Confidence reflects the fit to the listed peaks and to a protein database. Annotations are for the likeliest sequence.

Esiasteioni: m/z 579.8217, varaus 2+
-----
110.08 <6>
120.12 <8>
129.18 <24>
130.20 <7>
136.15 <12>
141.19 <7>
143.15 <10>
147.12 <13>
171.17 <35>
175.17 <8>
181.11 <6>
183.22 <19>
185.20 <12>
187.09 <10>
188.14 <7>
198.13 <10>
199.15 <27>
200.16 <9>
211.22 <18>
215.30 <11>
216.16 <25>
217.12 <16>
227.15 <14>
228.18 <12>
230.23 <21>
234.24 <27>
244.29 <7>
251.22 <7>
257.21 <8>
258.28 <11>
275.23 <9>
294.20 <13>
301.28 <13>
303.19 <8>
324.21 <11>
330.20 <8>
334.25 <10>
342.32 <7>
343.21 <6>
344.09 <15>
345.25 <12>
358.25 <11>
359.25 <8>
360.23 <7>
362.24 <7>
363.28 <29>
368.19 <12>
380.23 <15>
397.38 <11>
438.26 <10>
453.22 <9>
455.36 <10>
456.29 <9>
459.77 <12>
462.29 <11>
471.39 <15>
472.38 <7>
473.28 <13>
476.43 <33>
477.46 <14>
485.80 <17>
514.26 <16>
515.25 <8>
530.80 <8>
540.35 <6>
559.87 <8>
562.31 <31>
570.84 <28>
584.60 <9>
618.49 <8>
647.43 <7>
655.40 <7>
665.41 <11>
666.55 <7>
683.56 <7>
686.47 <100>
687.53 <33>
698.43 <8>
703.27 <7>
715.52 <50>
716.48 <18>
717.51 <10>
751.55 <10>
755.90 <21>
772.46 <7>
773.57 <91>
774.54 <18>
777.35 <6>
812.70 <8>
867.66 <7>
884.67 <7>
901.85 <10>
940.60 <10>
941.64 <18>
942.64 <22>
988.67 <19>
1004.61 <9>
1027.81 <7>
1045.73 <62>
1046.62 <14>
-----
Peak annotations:
* 147.12 = y1
* 234.24 = y2
* 363.28 = y3
* 476.43 = y4
* 686.47 = y6
* 773.57 = y7
* 988.67 = y9
* 1045.73 = y10
* 171.17 = b2
* 258.28 = b3
* 473.28 = b5
* 683.56 = b7
* 129.18 = y1-18
* 884.67 = y8-17
* 455.36 = b5-18
* 665.41 = b7-18
* 143.15 = a2
* 230.23 = a3
* 358.25 = a4
* 570.84 = p-18^2+
* 477.46 = y4 13C
* 687.53 = y6 13C
* 774.54 = y7 13C
* 1046.62 = y10 13C
Proposed sequence: LGSQSPLIESK
Match confidence: firm
Bond coverage: 9 of 10; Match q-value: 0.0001; Protein: First mannosyl transferase (DR_A0040, Q9RZB4); Position in protein: 39-49; Species: Deinococcus radiodurans; Precursor neutral mass: 1157.629 Da; Order taken from the database: P6-L7

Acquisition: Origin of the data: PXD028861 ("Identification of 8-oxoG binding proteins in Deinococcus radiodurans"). Source species: Deinococcus radiodurans R1 = ATCC 13939 = DSM 20539. Recorded for this sample: strain: R1 (ATCC 13939); material: whole-cell lysate; genotype: wild type; treatment: 8-oxoG-modified RNA bait; medium: TGY; time: harvested at OD600 0.8; extract: RNA affinity pull-down eluate. The sample was digested using trypsin. Fragmentation technique: HCD. The fragment scans are low resolution (about ±0.5 m/z).